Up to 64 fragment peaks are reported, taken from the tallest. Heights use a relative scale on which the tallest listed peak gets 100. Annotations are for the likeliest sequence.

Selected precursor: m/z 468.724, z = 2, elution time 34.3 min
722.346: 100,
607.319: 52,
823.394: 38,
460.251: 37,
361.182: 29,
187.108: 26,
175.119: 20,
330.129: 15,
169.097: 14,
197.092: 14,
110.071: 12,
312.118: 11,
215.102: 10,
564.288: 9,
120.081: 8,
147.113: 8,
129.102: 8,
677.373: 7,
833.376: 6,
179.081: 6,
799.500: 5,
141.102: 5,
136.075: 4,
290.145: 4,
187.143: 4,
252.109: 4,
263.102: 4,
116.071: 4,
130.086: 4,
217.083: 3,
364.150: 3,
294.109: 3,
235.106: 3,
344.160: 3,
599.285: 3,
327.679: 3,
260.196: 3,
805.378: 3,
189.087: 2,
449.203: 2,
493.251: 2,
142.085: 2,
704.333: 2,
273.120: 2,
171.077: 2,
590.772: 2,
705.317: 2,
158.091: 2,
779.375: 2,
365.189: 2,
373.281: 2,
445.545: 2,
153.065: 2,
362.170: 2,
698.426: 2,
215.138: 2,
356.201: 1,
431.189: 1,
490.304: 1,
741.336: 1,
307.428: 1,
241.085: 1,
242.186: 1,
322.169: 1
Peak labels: 722.346 y6, 607.319 y5, 823.394 y7, 460.251 y4, 361.182 y3, 187.108 a2, 175.119 y1, 330.129 b3, 197.092 b2-H2O, 312.118 b3-H2O, 215.102 b2, 120.081 Imm-F, 290.145 y2, 263.102 int(DF), 217.083 int(TD), 364.150 int(TDF), 235.106 int(DF-CO), 344.160 y3-NH3, 805.378 y7-H2O, 189.087 int(TD-CO), 704.333 y6-H2O, 273.120 y2-NH3, 705.317 y6-NH3, 158.091 y1-NH3, 362.170 int(DFV)
First choice: (+42.01)-ATDFVADR (prob. 99%)
Modified residues: acetylation on the N-terminus
Theoretical neutral mass: 935.4349 Da
Intensity explained: 73%
Backbone bonds with an ion: 7 of 7
Protein match: Isocitrate dehydrogenase [NADP], mitochondrial (IDH2, P48735)
Precursor neutral mass: 935.433 Da
Order taken from the database: none

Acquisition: The sample was obtained from Homo sapiens. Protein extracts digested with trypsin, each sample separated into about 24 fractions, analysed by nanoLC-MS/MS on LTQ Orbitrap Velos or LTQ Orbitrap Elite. Digestion protease: trypsin. Fragmented by HCD.